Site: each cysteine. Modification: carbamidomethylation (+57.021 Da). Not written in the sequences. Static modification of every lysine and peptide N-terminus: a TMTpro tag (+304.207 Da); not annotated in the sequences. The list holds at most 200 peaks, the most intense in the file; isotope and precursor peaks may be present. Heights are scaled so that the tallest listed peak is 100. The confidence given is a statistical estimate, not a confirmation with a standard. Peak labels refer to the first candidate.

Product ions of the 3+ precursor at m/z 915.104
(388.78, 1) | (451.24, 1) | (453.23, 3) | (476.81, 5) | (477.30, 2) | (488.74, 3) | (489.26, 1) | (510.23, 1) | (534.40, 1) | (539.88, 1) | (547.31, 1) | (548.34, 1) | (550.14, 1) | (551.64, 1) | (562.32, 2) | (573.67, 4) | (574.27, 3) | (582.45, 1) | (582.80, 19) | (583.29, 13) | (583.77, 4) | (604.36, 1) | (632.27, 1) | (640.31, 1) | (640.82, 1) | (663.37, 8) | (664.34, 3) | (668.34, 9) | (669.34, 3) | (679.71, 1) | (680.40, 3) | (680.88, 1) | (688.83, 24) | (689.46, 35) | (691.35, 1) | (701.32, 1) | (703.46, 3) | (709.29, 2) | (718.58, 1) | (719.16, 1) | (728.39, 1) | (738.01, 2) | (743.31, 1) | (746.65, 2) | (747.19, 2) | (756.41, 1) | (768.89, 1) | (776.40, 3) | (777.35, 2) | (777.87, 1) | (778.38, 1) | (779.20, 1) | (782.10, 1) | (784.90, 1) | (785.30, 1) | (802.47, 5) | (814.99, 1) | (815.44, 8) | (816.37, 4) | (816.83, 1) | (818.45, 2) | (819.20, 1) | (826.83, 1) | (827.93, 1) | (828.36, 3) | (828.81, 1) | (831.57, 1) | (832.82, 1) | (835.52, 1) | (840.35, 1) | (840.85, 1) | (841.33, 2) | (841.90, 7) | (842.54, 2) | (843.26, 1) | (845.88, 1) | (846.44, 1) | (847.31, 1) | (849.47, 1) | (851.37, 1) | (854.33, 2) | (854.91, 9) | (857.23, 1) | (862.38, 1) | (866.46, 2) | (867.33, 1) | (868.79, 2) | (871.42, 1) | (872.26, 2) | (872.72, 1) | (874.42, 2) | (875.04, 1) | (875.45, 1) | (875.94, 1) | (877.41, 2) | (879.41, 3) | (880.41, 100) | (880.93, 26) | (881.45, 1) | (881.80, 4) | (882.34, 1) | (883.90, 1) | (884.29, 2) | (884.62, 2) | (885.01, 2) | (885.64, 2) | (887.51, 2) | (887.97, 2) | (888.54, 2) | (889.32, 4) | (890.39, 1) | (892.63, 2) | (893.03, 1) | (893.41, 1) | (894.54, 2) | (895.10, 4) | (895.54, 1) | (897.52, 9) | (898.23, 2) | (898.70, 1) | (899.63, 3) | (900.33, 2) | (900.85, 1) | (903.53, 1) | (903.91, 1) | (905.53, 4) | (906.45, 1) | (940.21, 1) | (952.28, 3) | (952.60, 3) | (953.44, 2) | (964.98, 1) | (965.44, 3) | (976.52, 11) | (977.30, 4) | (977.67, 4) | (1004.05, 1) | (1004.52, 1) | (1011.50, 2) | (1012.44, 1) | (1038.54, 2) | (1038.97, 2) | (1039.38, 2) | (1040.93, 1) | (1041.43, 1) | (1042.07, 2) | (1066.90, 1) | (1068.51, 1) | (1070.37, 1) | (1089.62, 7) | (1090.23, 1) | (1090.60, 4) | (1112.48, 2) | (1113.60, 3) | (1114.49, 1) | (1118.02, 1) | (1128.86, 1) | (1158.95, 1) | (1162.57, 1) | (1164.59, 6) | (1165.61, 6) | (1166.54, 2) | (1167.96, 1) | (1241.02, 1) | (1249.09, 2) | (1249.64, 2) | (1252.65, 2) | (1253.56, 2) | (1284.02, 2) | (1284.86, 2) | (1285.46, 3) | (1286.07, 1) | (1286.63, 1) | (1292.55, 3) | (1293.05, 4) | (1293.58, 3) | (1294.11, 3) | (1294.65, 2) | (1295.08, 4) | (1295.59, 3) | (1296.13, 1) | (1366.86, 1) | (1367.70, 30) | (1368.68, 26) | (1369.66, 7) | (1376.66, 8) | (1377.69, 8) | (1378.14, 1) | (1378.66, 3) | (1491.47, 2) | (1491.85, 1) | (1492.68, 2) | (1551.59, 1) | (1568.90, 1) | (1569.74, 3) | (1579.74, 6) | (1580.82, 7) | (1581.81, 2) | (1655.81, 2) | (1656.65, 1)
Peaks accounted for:
1367.70 b9
1368.68 b9 iso1
688.83 y12 2+
582.80 y10 2+
976.52 b6
668.34 y6
1377.69 y12 iso1
663.37 b3
815.44 y7
1376.66 y12
1089.62 b7
1580.82 b11 iso1
1579.74 b11
1164.59 y10
816.37 y7 iso1
905.53 b5
664.34 b3 iso1
776.40 b4
952.60 y8
669.34 y6 iso1
1249.64 b19 2+
1252.65 b8
1253.56 b8 iso1
884.62 y15 2+
953.44 y8 iso1
906.45 b5 iso1
Proposed peptides:
#1 GWDLEALYDPDPDHFGTTYAR 0.99
Elemental formula: C119[13C]7H176N28[15N]2O39 | Bonds covered: 12 of 20 | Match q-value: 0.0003 | Taxon: Streptomyces formicae | Residues the ladder does not order: G1-D3, P10-D11, P12-D13, G16-Y19, A20-R21

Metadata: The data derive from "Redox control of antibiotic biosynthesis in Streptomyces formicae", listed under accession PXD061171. The sample was obtained from Streptomyces formicae. The sample: material: whole-cell biomass; medium: SFM agar; time: 5 days growth. The enzyme used for digestion was trypsin. MS instrument: Orbitrap Eclipse | fragmentation: CID. Fragment masses are of low resolution, good to about 0.5 m/z.